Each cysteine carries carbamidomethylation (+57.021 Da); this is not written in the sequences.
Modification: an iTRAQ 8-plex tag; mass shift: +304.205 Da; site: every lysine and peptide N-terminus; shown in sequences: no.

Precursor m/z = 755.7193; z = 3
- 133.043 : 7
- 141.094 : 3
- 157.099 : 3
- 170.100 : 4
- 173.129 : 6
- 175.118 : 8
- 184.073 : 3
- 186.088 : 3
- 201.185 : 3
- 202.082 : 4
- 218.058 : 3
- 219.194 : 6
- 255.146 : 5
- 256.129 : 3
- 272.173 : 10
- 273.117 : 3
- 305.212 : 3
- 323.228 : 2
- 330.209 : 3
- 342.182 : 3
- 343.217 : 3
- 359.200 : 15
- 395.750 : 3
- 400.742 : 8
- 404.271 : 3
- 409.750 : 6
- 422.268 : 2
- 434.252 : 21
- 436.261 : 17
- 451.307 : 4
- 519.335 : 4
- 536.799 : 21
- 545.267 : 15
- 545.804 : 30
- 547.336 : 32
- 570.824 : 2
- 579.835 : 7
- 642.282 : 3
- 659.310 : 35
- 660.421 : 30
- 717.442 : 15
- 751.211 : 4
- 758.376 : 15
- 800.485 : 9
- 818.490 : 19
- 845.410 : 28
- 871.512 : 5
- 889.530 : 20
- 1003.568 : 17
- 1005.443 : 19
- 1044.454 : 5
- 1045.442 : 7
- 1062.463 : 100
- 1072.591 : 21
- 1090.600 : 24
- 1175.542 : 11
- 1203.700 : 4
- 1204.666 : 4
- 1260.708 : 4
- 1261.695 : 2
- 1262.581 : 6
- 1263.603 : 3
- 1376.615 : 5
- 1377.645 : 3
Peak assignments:
  175.118 y1
  272.173 y2
  359.200 y3
  545.267 y5
  659.310 y6
  758.376 y7
  845.410 y8
  1005.443 y9
  1062.463 y10
  1175.542 y11
  1262.581 y12
  1376.615 y13
  434.252 b1
  547.336 b2
  660.421 b3
  717.442 b4
  818.490 b5
  889.530 b6
  1003.568 b7
  1090.600 b8
  1203.700 b9
  1260.708 b10
  255.146 y2-NH3
  642.282 y6-NH3
  1044.454 y10-H2O
  1045.442 y10-NH3
  800.485 b5-H2O
  871.512 b6-H2O
  1072.591 b8-H2O
  519.335 a2
  184.073 int NS-H2O
  186.088 int AN
  202.082 int NS
  218.058 int GC
  273.117 int ANS
  133.043 Imm-C(cam)
  305.212 cleaved tag
Putative peptide: EILGTANSIGCSVNGESPR (prob. 99%)
Calculated mass: 2264.1374 Da
Precursor mass error: -0.6 ppm
Matched intensity: 77%
Backbone bonds with an ion: 17 of 18
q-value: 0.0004
From protein: 60S ribosomal protein L12 (PTTT1_LOCUS18237, A0A8J9TB18)
Position in protein: 130-148
Measured neutral mass: 2264.136 Da
Order taken from the database: G15-E16

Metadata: Organism(s): Phaeodactylum tricornutum. Conditions of this sample: material: cells. Protease used: trypsin. The experiment used LTQ Orbitrap Velos as its mass spectrometer.